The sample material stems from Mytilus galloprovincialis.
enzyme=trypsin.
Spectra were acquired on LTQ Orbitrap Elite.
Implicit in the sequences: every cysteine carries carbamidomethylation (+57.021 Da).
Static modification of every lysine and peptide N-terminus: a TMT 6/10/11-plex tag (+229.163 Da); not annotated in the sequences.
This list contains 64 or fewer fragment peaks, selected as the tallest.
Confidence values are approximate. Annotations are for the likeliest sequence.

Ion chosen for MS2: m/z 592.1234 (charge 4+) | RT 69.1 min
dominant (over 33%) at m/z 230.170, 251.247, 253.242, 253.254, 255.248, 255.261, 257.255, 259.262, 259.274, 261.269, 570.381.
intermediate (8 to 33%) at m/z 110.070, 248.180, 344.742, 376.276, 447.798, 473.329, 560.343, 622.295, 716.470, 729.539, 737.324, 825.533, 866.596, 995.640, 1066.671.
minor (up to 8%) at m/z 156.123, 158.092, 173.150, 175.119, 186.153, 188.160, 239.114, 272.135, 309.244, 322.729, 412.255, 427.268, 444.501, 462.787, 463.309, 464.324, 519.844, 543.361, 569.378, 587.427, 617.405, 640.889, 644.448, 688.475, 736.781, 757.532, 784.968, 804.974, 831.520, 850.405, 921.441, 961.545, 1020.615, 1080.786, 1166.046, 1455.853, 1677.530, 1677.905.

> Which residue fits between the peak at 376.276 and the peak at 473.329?
The gap equals 97.053 and corresponds to proline (P), which has a residue mass of 97.053.

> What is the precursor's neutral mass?
2364.464 Da, where the mass equals 4 times (m/z − 1.00728).

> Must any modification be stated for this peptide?
Nope.

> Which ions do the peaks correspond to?
110.070 -> imm(H); 230.170 -> cleaved tag; 322.729 -> b2++; 376.276 -> y1+; 447.798 -> b4++; 464.324 -> y4++; 473.329 -> y2+; 543.361 -> y6++; 570.381 -> y3+; 587.427 -> b1+; 640.889 -> b8++; 644.448 -> b2+; 729.539 -> a3+; 757.532 -> b3+; 804.974 -> y11++; 995.640 -> b5+; 1066.671 -> b6+

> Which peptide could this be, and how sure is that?
1. KGIHTAVDASKPPK: 99%

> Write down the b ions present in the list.
b1, b2, b3, b4, b5, b6 and b8.

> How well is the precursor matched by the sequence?
The calculated value is m/z 592.1239, and the resulting error is -0.8 ppm.

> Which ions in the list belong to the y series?
y1, y2, y3, y4, y6 and y11.